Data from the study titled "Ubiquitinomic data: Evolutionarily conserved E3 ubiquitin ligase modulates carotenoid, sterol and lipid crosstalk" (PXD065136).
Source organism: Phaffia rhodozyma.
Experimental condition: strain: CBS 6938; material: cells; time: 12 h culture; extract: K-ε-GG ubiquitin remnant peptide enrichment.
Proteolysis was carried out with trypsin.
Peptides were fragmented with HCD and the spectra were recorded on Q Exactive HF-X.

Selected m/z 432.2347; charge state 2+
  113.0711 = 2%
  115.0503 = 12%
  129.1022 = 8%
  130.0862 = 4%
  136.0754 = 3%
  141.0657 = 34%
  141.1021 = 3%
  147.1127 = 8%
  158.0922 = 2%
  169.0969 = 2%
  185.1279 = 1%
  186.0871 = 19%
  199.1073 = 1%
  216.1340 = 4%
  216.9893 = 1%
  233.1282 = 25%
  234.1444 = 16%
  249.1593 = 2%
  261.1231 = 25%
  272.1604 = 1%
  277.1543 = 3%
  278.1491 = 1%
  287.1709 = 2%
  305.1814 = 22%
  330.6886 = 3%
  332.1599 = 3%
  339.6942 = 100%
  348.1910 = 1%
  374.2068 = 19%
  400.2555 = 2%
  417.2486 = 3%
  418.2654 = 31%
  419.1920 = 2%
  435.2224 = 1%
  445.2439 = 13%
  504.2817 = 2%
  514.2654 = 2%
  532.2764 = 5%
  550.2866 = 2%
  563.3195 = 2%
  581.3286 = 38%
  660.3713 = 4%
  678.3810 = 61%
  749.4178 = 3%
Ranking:
1. GGAPYLASK | firm, 99%
Mods: none; Calculated monoisotopic mass: 862.4549 Da; Mass error: -0.0 ppm; Matched intensity: 90%; Bonds covered: 7 of 8; From protein: Mitochondrial import inner membrane translocase subunit TIM14 (A0A0F7SKP3); Position in protein: 80-88; Taxon: Phaffia rhodozyma; Neutral mass: 862.455 Da
Peaks accounted for:
b2 115.0503
y1-H2O 129.1022
y1-NH3 130.0862
Y immonium 136.0754
int(AP-CO) 141.1021
y1 147.1127
a3 158.0922
int(AP) 169.0969
int(LA) 185.1279
b3 186.0871
y2-H2O 216.1340
int(PY-CO) 233.1282
y2 234.1444
int(YL-CO) 249.1593
int(PY) 261.1231
int(LAS) 272.1604
int(YL) 277.1543
y3-H2O 287.1709
y3 305.1814
y6-H2O(2+) 330.6886
int(APY) 332.1599
y6(2+) 339.6942
int(YLA) 348.1910
int(PYL) 374.2068
y4-H2O 400.2555
y4 418.2654
int(YLAS) 435.2224
int(APYL) 445.2439
int(PYLAS) 532.2764
y5-H2O 563.3195
y5 581.3286
y6-H2O 660.3713
y6 678.3810
y7 749.4178